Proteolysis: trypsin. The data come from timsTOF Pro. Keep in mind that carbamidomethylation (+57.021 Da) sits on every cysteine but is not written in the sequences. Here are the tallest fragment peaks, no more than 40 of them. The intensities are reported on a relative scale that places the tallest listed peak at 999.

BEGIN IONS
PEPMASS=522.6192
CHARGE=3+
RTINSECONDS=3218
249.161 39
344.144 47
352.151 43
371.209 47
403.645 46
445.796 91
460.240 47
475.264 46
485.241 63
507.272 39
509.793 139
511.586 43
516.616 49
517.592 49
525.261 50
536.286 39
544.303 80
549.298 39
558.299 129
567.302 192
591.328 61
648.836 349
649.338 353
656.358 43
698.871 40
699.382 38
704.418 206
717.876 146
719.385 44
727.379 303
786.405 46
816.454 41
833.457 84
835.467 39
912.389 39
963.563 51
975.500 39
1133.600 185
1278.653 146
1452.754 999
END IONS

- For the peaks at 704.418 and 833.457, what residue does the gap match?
  Subtraction gives 129.039, which matches the residue mass of glutamate (E) (129.043).

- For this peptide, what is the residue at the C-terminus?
  The residue is lysine (K).

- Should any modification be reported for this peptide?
  Yes (deamidation on N5).

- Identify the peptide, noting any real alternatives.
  {"IGVYN(deam)GKELLETTK": "very strong, 99%"}

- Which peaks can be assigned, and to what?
  591.328	y5
704.418	y6
833.457	y7
509.793	y9^2
1133.600	y10
567.302	y10^2
648.836	y11^2
1452.754	y13
975.500	b9
460.240	y4-18
558.299	y10-18^2
1278.653	y11-18
717.876	y13-18^2
536.286	b10-17^2
516.616	precursor-18^3
649.338	y11^2 iso1

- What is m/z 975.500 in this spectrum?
  The ion observed at m/z 975.500 is b9. It represents the first 9 residues (IGVYNGKEL), charge 1+.